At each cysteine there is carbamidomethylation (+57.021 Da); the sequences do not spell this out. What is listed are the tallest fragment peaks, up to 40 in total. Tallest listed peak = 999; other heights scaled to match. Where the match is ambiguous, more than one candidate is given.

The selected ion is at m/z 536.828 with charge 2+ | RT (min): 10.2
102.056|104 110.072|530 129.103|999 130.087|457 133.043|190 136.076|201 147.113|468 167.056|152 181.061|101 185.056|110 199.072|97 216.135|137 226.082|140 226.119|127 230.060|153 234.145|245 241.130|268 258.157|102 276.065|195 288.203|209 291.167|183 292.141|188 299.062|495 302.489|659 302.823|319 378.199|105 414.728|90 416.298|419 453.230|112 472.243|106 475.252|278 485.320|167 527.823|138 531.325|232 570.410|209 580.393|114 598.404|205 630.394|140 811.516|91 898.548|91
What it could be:
1. TRVKLPSGSK 0.99
Modified residues: none
Elemental formula: C46H85N15O14
Calculated mass: 1071.6400 Da
Explained intensity: 44%
Bonds covered: 7 of 9
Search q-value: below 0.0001
Observed mass: 1071.641 Da
Order taken from the database: T1-R2, V3-K4
Fragment matches:
129.103 y1-H2O
130.087 y1-NH3
147.113 y1
216.135 y2-H2O
234.145 y2
241.130 b2-NH3
258.157 b2
291.167 y3
378.199 y4
475.252 y5
485.320 b4
527.823 prec-H2O²⁺
570.410 a5
580.393 b5-H2O
598.404 b5

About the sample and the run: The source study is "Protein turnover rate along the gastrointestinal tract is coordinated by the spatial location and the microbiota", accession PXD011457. Species of origin: Mus musculus. Protein cleavage by trypsin. Fragmentation type: HCD.